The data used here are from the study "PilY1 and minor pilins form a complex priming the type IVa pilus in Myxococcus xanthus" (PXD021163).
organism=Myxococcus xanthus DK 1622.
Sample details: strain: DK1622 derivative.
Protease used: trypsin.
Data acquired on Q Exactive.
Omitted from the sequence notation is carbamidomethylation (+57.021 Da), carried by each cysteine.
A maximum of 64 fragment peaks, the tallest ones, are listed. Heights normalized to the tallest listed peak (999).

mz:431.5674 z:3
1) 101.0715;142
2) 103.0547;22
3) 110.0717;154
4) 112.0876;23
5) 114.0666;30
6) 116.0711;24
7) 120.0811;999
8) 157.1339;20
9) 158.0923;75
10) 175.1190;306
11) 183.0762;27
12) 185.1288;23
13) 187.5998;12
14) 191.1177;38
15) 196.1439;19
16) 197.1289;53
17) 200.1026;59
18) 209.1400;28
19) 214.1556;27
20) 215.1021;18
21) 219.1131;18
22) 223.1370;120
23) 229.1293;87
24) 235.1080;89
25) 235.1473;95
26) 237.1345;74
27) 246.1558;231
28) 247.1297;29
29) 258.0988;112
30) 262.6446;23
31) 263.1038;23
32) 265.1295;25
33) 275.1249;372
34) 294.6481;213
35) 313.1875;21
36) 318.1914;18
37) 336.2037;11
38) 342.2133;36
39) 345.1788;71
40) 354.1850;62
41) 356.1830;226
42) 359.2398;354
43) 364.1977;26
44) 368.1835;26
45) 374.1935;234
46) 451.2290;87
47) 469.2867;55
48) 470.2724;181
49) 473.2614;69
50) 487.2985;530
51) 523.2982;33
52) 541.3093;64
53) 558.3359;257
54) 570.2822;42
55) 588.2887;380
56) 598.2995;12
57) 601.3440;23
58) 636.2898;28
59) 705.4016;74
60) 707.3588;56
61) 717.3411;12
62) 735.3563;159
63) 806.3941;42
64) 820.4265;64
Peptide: HHVVDFAQLAR
Confidence: 0.99
Calculated mass: 1291.6786 Da; Precursor error: +1.4 ppm; Intensity explained: 87%; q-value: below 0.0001; Source protein: Lipoprotein (MXAN_7039, Q1CWS1); Position in protein: 780-790; Organism: Myxococcus xanthus; Precursor neutral mass: 1291.680 Da; Order not shown by the fragments: none
Peak annotations: {"Q immonium": 101.07, "H immonium": 110.07, "R-NH3 immonium": 112.09, "F immonium": 120.08, "internal-LA-CO": 157.13, "y1-NH3": 158.09, "y1": 175.12, "internal-LA": 185.13, "b3^2": 187.60, "internal-FA-CO": 191.12, "internal-AQ": 200.10, "internal-VD": 215.10, "internal-FA": 219.11, "y2-NH3": 229.13, "internal-DF-CO": 235.11, "b4^2": 237.13, "y2": 246.16, "a2": 247.13, "internal-DF": 263.10, "b2": 275.12, "b5^2": 294.65, "internal-AQL": 313.19, "internal-HVV": 336.20, "y3-NH3": 342.21, "b3-H2O": 356.18, "y3": 359.24, "b6^2": 368.18, "b3": 374.19, "internal-HVVD": 451.23, "y4-H2O": 469.29, "y4-NH3": 470.27, "b4": 473.26, "y4": 487.30, "y5-NH3": 541.31, "y5": 558.34, "b5-H2O": 570.28, "b5": 588.29, "y6": 705.40, "a6": 707.36, "b6-H2O": 717.34, "b6": 735.36, "b7": 806.39, "y7": 820.43}